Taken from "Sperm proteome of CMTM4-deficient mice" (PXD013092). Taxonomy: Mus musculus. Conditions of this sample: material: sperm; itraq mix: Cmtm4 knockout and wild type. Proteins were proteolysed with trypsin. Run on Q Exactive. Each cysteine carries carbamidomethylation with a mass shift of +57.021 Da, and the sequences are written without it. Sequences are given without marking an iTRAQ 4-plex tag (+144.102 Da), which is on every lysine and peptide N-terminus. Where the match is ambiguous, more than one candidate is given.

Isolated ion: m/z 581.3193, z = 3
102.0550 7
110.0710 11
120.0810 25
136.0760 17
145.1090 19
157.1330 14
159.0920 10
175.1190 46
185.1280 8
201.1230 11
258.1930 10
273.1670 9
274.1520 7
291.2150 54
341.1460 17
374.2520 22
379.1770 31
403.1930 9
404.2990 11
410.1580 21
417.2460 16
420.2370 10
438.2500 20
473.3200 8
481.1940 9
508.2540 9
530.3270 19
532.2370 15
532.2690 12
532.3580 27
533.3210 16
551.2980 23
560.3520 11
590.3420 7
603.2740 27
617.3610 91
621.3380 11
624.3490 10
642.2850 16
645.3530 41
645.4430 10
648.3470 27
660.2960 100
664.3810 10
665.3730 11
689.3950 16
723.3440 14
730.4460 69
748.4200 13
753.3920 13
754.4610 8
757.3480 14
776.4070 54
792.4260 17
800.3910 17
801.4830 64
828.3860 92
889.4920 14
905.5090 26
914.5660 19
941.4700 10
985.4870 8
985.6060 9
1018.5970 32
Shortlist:
- EEEAGPALALSLIER (high, 99%)
PTMs: only the fixed ones
Calculated monoisotopic mass: 1740.9380 Da
Share of listed intensity explained: 50%
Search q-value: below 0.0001
From protein: 1-phosphatidylinositol 4,5-bisphosphate phosphodiesterase delta-1 (Plcd1, Q8R3B1)
Position in protein: 243-257
Organism: Mus musculus
Precursor neutral mass: 1740.936 Da
Order not shown by the fragments: I13-E14
Peak annotations:
Imm-E 102.0550
whole tag 145.1090
internal-AL-CO 157.1330
y1 175.1190
internal-AL 185.1280
internal-LS 201.1230
b1 274.1520
b2 403.1930
y3 417.2460
y4 530.3270
b3 532.2370
y10-NH3 2+ 533.3210
b4 603.2740
y5 617.3610
b5-H2O 642.2850
b5 660.2960
y6 730.4460
b6 757.3480
a7 800.3910
y7 801.4830
b7 828.3860
y8 914.5660
b8 941.4700
y9 985.6060